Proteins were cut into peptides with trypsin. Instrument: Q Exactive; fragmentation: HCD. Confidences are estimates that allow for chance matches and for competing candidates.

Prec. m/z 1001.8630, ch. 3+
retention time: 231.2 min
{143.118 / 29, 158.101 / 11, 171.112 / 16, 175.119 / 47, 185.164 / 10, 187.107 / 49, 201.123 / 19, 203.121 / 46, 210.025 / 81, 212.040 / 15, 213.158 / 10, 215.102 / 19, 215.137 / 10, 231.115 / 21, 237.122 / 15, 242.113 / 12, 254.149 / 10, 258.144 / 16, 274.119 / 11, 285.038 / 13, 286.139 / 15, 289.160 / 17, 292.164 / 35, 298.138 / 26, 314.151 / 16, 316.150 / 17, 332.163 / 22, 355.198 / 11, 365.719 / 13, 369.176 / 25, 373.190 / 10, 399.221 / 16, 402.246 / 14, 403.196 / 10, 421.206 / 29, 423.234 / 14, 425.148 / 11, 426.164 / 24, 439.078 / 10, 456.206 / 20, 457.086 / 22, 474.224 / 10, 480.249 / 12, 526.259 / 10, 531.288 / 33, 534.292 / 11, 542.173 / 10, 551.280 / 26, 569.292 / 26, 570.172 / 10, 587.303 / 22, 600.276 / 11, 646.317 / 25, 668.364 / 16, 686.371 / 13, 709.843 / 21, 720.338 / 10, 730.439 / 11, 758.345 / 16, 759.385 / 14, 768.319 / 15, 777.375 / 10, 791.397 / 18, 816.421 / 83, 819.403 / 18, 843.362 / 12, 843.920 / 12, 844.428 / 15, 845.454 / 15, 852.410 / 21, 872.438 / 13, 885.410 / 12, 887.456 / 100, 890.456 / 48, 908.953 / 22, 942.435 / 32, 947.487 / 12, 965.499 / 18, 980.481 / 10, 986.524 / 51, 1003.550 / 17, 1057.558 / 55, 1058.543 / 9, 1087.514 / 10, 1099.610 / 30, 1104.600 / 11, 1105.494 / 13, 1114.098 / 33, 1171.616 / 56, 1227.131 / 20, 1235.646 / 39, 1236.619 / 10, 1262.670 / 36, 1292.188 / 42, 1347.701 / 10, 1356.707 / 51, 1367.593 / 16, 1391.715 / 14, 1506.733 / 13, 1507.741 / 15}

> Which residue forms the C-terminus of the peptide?
Arginine, symbol R.

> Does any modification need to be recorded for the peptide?
No, nothing to report.

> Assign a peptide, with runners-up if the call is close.
YKELQDIIAILGLDELSEDDRQTVAR (very strong, 99%)

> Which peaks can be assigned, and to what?
175.119 y1
286.139 int(GLD)
292.164 b2
365.719 y6^2
399.221 int(LGLD)
403.196 b3-H2O
421.206 b3
423.234 y7^2
534.292 b4
709.843 y12^2
730.439 y6
758.345 y13-H2O^2
777.375 b6
845.454 y7
852.410 y15^2
872.438 b7-H2O
890.456 b7
908.953 y16^2
965.499 y17^2
986.524 b8-NH3
1003.550 b8
1057.558 y19^2
1114.098 y20^2
1171.616 y21^2
1227.131 y22-NH3^2
1235.646 y22^2
1292.188 y23^2
1347.701 y24-H2O^2
1356.707 y24^2

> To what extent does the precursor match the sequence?
Against the calculated m/z of 1001.8593, the error is +3.7 ppm.

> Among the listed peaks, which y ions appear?
y1, y6, y7, y12, y15, y16, y17, y19, y20, y21, y22, y23 and y24.

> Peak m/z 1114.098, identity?
m/z 1114.098 is identified as y20^2, representing the last 20 residues (IIAILGLDELSEDDRQTVAR), charge 2+.

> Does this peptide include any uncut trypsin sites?
missed=2; after K2 and R21.